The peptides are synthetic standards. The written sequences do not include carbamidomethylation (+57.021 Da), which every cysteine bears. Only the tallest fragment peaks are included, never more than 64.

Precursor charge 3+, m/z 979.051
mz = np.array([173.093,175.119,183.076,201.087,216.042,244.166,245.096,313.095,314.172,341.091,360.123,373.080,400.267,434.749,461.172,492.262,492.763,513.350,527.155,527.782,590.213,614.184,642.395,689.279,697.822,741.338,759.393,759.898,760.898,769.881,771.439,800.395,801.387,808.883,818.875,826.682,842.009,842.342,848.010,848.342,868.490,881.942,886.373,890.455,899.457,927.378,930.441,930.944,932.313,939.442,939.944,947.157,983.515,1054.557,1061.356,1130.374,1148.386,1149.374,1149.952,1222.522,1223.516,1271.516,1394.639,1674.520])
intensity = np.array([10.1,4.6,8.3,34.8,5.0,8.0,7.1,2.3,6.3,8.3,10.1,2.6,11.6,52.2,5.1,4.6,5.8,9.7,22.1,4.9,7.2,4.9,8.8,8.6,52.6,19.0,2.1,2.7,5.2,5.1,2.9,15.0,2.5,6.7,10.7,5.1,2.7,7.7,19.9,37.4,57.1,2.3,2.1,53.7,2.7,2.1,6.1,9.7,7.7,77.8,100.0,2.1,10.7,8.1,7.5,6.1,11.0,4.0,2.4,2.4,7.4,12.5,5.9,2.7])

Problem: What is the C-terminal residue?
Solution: K, lysine.

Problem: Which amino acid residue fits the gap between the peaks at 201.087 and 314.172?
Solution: The observed gap, 113.085, agrees with the residue mass of leucine or isoleucine (L/I), 113.084.

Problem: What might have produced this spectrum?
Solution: {"EALPM[Oxidation]DT[Phospho]EVY[Phospho]ESPY[Phospho]ADPEEIRPK": 0.90, "EALPM[Oxidation]DT[Phospho]EVYES[Phospho]PY[Phospho]ADPEEIRPK": 0.05}

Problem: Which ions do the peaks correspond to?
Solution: [(868.49, "y7"), (697.82, "y11++"), (434.75, "y7++"), (201.09, "b2"), (527.16, "PY[Phospho]AD internal"), (741.34, "y12++"), (400.27, "y3"), (983.52, "y8"), (173.09, "a2"), (360.12, "PM[Oxidation]D internal"), (513.35, "y4"), (642.40, "y5"), (183.08, "b2-H2O"), (1054.56, "y9"), (244.17, "y2"), (314.17, "b3"), (1394.64, "y11"), (216.04, "Y(ph) immonium"), (527.78, "y9++"), (492.26, "y8++"), (771.44, "y6"), (927.38, "y14++")]